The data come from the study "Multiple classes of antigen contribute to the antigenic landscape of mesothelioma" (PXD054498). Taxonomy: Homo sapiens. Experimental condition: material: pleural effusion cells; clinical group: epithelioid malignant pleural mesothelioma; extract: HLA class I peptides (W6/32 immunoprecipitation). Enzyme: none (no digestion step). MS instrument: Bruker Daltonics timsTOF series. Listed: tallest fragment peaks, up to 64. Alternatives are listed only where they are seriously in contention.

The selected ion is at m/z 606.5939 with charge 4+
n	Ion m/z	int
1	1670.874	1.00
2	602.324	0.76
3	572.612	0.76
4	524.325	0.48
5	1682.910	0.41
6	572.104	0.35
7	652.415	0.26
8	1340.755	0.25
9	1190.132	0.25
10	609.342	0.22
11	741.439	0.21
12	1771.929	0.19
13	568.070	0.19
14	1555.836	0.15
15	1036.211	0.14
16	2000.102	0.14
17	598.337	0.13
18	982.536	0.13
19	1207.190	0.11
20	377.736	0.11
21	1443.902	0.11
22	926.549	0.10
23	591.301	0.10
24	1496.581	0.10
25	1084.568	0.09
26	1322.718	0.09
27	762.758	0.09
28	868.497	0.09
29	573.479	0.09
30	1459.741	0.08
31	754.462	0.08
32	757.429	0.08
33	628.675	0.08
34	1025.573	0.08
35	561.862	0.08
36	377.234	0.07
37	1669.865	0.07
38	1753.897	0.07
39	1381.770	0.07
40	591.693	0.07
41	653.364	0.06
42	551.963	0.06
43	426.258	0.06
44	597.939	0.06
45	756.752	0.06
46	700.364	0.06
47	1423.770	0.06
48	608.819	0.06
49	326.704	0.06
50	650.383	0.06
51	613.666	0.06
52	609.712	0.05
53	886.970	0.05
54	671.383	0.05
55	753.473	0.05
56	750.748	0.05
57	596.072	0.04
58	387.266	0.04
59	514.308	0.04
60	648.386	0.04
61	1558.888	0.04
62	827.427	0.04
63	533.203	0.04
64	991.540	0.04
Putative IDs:
  TRRIVDGKVVSETNDTKVLRH | 0.90
Modified residues: none
Formula: C102H179N35O33
Error: +2.5 ppm
Matched intensity: 51%
Bond coverage: 9 of 20
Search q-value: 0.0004
Organism: Homo sapiens
Neutral mass: 2422.346 Da
Order not fixed by the main ion series: T1-D6, G7-K8, V9-E12, V18-R20
Ion assignments:
326.704	y5²⁺
377.234	y6²⁺
524.325	y4
591.301	b16³⁺
602.324	precursor-NH3⁴⁺
652.415	y5
741.439	b6
753.473	y6
756.752	b20³⁺
827.427	b15-NH3²⁺
868.497	y7
926.549	b8
982.536	y8
991.540	b18-NH3²⁺
1322.718	b12-H2O
1340.755	b12
1423.770	b13-H2O
1555.836	b14
1670.874	b15
1682.910	y15
1753.897	b16-H2O
1771.929	b16